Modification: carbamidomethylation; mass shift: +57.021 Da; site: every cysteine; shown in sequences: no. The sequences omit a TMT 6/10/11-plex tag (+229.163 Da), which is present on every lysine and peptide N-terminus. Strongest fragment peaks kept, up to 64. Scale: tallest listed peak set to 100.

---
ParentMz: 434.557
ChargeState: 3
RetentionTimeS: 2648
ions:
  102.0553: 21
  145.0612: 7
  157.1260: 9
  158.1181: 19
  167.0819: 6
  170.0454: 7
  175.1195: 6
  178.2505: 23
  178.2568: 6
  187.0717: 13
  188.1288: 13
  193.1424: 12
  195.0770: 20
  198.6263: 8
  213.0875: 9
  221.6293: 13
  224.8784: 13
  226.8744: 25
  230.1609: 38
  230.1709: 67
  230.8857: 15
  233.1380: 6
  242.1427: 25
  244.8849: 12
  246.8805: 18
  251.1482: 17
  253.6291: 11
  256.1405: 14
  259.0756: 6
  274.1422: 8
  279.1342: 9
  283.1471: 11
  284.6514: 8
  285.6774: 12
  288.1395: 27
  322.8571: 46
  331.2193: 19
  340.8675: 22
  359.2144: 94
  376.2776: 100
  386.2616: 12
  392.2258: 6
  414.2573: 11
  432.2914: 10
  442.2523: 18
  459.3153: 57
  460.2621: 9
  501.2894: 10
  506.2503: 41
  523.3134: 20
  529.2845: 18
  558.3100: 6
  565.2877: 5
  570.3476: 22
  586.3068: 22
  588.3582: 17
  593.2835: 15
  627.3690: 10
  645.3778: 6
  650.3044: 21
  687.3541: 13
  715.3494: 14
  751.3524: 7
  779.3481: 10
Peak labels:
mz,ion
102.0553,immonium E
230.1709,whole tag
331.2193,a1
359.2144,b1
376.2776,y1
442.2523,b2-CH4SO
459.3153,y2-CH4SO
506.2503,b2
523.3134,y2
529.2845,b3-CH4SO
565.2877,a3
586.3068,b4-CH4SO
588.3582,y3-CH4SO
593.2835,b3
645.3778,y4-CH4SO
650.3044,b4
715.3494,b5-CH4SO
751.3524,a5
779.3481,b5
Proposed sequence: EM(ox)SGEM(ox)K [firm]
Mods: oxidation on M2 and oxidation on M6
Molecular formula: C47[13C]8H94N10[15N]2O19S2
Theoretical neutral mass: 1300.6409 Da
Backbone bonds with an ion: 6 of 6
From protein: Flagellar hook-length control protein (Dhaf_4126, B8FTP3)
Residues: 173-179
Species: Desulfitobacterium hafniense
Neutral mass: 1300.649 Da
Residues the ladder does not order: none

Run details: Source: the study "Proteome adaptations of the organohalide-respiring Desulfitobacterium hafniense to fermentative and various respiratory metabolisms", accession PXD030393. The sample comes from Desulfitobacterium hafniense DCB-2. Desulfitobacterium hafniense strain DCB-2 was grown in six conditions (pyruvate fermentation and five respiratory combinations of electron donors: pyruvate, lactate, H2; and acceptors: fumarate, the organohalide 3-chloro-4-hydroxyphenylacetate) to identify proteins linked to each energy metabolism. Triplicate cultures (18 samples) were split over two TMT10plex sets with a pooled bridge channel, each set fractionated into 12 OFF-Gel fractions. Experimental condition: strain: DCB-2; material: cells; extract: OFF-Gel peptide fraction; fraction: 02. Protein cleavage by trypsin. The spectra come from Orbitrap Fusion Lumos, and fragmentation was by HCD.